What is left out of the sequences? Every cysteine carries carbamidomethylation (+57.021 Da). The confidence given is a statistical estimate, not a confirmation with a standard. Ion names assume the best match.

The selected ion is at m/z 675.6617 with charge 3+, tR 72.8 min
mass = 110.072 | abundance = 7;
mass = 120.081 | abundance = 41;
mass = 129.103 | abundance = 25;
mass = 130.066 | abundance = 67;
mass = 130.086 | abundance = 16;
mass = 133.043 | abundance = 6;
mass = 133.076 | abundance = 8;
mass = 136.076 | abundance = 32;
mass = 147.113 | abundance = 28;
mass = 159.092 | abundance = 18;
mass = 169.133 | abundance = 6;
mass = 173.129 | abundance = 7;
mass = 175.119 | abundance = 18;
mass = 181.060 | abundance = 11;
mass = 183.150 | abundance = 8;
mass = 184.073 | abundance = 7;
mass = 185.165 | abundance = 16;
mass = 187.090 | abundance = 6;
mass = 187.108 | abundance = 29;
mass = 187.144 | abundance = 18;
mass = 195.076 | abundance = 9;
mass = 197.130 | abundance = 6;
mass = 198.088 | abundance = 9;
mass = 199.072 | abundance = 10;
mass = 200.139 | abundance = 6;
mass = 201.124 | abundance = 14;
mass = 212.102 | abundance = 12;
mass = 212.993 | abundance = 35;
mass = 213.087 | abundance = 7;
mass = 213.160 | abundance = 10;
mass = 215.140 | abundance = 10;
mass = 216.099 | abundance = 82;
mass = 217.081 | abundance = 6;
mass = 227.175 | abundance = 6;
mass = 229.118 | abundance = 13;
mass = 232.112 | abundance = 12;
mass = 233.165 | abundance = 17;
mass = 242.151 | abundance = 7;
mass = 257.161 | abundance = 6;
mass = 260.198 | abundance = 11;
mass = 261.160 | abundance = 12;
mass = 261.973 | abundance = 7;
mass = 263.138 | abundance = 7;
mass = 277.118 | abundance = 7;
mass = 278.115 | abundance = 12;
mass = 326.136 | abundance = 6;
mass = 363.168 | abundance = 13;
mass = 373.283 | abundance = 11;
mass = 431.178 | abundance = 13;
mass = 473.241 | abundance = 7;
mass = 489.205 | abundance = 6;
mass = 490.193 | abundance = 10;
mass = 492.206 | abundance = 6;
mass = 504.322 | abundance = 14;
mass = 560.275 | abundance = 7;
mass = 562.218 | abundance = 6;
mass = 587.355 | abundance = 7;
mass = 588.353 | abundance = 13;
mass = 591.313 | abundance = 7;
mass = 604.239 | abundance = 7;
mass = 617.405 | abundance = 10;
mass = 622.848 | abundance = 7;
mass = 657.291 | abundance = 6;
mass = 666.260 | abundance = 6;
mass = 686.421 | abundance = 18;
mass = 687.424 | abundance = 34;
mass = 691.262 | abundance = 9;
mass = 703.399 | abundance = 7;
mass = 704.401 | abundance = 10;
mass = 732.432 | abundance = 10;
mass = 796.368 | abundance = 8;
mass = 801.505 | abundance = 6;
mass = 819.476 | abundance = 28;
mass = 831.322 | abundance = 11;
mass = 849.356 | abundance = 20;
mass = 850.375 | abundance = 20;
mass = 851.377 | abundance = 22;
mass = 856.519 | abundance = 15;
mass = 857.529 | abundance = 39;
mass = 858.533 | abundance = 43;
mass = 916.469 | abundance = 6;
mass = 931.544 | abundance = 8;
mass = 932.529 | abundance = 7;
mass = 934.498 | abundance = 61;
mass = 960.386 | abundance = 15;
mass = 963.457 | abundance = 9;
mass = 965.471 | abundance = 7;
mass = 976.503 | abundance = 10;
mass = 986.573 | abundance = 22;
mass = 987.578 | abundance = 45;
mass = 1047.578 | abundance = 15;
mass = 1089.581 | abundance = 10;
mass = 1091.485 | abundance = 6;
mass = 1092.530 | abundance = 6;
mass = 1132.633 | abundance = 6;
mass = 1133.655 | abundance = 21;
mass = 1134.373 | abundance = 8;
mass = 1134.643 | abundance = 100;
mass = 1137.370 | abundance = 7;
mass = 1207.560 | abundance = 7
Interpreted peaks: {"y1": 147.113, "y2": 260.198, "y3": 373.283, "y3^2": 187.144, "y4": 504.322, "y5": 617.405, "y6": 732.432, "y7": 819.476, "y8": 934.498, "y9": 1047.578, "b2": 212.102, "b4": 489.205, "b5": 604.239, "b6": 691.262, "b9": 1091.485, "y1-H2O": 129.103, "y1-NH3": 130.086, "y8-H2O": 916.469, "b2-NH3": 195.076, "b8-H2O": 960.386, "int(IDSD)": 431.178, "int(DIML)": 473.241, "int(PNYD)": 490.193, "immonium Y": 136.076, "immonium W": 159.092}
Proposed peptide: NPNYDSWTIDSDIMLIK
How sure: near certain
Could also be: none close
Chemical formula: C90H137N21O30S
Error: +3.5 ppm
Intensity explained: 26%
Protein's organism: Danio rerio
Order taken from the database: N1-P2, N3-Y4, W7-T8

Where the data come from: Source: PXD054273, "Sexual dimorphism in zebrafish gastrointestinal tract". Sample: Danio rerio. Sample details: material: gastrointestinal tract. Proteins were digested with trypsin. Tandem mass spectra were obtained on Q Exactive HF by means of HCD fragmentation.